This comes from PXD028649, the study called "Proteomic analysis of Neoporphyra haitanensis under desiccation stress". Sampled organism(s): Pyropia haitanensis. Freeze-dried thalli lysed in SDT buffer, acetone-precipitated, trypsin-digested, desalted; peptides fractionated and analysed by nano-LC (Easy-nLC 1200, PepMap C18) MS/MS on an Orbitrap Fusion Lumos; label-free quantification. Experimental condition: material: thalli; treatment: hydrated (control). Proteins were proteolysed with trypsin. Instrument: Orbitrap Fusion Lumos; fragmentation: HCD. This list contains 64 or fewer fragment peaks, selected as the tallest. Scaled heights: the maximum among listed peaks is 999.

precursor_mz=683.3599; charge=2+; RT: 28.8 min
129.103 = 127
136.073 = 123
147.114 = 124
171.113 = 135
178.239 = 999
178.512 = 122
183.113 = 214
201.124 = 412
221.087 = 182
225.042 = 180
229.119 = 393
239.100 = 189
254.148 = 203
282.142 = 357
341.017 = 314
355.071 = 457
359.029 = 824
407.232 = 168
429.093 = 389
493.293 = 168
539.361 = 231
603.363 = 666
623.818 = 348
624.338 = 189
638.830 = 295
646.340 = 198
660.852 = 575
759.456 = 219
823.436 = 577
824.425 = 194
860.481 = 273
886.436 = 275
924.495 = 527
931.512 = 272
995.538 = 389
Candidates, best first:
1. EVAAATGYPVM[Oxidation]LK (prob. 99%)
Modifications: oxidation on M11
Calculated monoisotopic mass: 1364.7010 Da
Intensity explained: 36%
Cleavages seen: 7 of 12
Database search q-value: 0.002
Source protein: Uncharacterized protein (I4F81_004904, A0ACC3BWR3)
Stretches of unproven order: E1-V2, G7-Y8, P9-V10, M11-L12
Assignments:
129.103 = 127 <y1-H2O>
136.073 = 123 <immonium Y>
147.114 = 124 <y1>
171.113 = 135 <?>
178.239 = 999 <?>
178.512 = 122 <?>
183.113 = 214 <?>
201.124 = 412 <a2>
221.087 = 182 <?>
225.042 = 180 <?>
229.119 = 393 <b2>
239.100 = 189 <?>
254.148 = 203 <?>
282.142 = 357 <b3-H2O>
341.017 = 314 <?>
355.071 = 457 <?>
359.029 = 824 <?>
407.232 = 168 <y3>
429.093 = 389 <?>
493.293 = 168 <?>
539.361 = 231 <y5-CH4SO>
603.363 = 666 <y5>
623.818 = 348 <?>
624.338 = 189 <?>
638.830 = 295 <?>
646.340 = 198 <?>
660.852 = 575 <?>
759.456 = 219 <?>
823.436 = 577 <y7>
824.425 = 194 <?>
860.481 = 273 <?>
886.436 = 275 <?>
924.495 = 527 <y8>
931.512 = 272 <?>
995.538 = 389 <y9>